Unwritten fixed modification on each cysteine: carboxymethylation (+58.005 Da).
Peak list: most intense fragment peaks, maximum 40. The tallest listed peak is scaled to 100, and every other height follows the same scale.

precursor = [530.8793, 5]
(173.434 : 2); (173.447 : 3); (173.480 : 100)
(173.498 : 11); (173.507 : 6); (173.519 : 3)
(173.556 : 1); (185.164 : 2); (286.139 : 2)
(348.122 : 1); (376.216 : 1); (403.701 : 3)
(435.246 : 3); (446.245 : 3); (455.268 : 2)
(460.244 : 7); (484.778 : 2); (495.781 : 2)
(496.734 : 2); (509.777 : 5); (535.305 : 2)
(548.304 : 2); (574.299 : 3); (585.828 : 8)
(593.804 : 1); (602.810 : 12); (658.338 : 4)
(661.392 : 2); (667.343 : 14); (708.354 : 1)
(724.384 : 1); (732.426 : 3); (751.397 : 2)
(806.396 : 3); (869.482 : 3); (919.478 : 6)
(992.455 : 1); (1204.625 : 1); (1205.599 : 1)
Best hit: VIHDHFGIVEGLM(diox)TTVHAITATQK - strong, 90%
Chemical formula: C117H188N32O36S
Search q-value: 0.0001
Precursor neutral mass: 2649.360 Da
Identified fragments:
- 185.164: a(2)
- 286.139: int. VEG
- 376.216: y(3)
- 403.701: b(7)++
- 435.246: y(8)++
- 460.244: b(8)++
- 484.778: y(9)++
- 509.777: b(9)++
- 535.305: y(10)++
- 548.304: y(5)
- 574.299: b(10)++
- 585.828: y(11)++
- 593.804: b(11)-H2O++
- 602.810: b(11)++
- 658.338: y(12)-H2O++
- 661.392: y(6)
- 667.343: y(12)++
- 732.426: y(7)
- 806.396: b(7)
- 869.482: y(8)
- 919.478: b(8)

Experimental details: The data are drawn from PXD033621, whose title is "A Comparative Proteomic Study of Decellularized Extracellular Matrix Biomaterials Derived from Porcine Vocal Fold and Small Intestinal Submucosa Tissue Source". Species: Sus scrofa. Recorded for this sample: material: small intestinal submucosa; treatment: decellularized (commercial). For digestion, trypsin was used. Acquisition was done on Orbitrap Fusion.